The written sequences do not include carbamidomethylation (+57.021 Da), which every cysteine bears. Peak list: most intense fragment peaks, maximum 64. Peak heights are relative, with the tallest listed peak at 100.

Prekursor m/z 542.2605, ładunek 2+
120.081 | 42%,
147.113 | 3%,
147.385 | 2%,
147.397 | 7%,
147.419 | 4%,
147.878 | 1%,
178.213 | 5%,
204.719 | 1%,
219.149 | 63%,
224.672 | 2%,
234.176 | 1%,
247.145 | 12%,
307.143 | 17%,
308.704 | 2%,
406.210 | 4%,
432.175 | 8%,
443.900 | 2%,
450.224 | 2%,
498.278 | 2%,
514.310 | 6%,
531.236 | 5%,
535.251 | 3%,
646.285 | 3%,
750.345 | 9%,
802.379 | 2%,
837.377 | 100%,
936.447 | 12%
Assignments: 120.081 = F immonium, 147.113 = y1, 219.149 = a2, 247.145 = b2, 307.143 = y2, 406.210 = y3, 432.175 = int. SSQE, 535.251 = y4, 646.285 = y5-NH3, 750.345 = y6, 837.377 = y7, 936.447 = y8
Possible peptides:
1. FVSSQEVCK (99%)
Modified residues: only the fixed ones | Precursor error: -0.2 ppm | Explained intensity: 86% | Cleavages seen: 7 of 8 | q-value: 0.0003 | Observed mass: 1082.506 Da | Order not fixed by the main ion series: S4-Q5

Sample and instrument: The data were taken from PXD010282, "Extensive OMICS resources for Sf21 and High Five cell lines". The study covers Spodoptera frugiperda and Trichoplusia ni. Conditions of this sample: strain: High Five; material: cells; extract: tryptic peptides, high pH reversed-phase prefractionated; method: MaxQuant Andromeda peak list, HCD FTMS. The protease here was trypsin. Multiply charged fragments may be listed at their singly charged m/z, since the data were charge-deconvoluted.